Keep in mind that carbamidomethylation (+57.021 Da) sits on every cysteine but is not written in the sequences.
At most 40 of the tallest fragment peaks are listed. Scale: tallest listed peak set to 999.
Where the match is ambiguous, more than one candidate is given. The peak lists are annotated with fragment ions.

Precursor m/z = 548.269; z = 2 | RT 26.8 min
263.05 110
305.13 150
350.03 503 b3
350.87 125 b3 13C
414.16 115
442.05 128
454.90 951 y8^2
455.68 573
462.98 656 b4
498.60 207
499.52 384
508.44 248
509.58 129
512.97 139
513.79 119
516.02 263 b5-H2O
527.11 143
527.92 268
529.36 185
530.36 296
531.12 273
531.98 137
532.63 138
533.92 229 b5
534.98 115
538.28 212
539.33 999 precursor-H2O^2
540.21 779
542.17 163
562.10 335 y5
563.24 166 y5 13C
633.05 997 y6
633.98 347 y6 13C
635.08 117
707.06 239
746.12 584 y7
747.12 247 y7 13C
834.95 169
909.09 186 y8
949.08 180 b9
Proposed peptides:
#1 DAYLANEATK (0.99)
Share of listed intensity explained: 55%
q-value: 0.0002

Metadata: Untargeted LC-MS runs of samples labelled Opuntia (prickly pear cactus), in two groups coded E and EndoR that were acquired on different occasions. Digestion of the proteins employed trypsin. These are CID spectra. MS2 resolution: low (0.5 m/z tolerance).